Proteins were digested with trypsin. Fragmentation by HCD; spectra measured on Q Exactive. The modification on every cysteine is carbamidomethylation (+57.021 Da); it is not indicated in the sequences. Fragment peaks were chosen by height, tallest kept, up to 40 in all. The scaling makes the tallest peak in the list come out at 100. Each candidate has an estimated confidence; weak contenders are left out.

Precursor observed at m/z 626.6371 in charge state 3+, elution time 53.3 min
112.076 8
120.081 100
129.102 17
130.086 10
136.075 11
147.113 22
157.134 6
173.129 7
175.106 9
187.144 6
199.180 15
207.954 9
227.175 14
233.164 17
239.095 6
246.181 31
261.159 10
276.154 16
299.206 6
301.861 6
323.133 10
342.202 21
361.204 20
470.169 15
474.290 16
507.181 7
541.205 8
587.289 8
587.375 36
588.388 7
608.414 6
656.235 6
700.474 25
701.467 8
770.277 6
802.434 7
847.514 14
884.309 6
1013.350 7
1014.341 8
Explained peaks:
imm F	120.08
y1-H2O	129.10
y1-NH3	130.09
y1	147.11
internal-IL-CO	199.18
internal-IL	227.18
internal-FI-CO	233.16
y2	246.18
internal-FI	261.16
b3-NH3	323.13
internal-LLD	342.20
y3	361.20
b4-NH3	470.17
y4	474.29
b5-NH3	541.21
y5	587.38
b6-NH3	656.24
b7-H2O	770.28
y7	847.51
b8-H2O	884.31
b9-H2O	1013.35
b9-NH3	1014.34
Best hit: QPNM[Oxidation]ADDNEFILLDVK
Estimated confidence: 90%
Alternatives: nothing close
Mods: oxidation on M4
Chemical formula: C81H128N20O29S
Monoisotopic mass: 1876.8877 Da
Error: +1.0 ppm
Explained intensity: 72%
Measured neutral mass: 1876.889 Da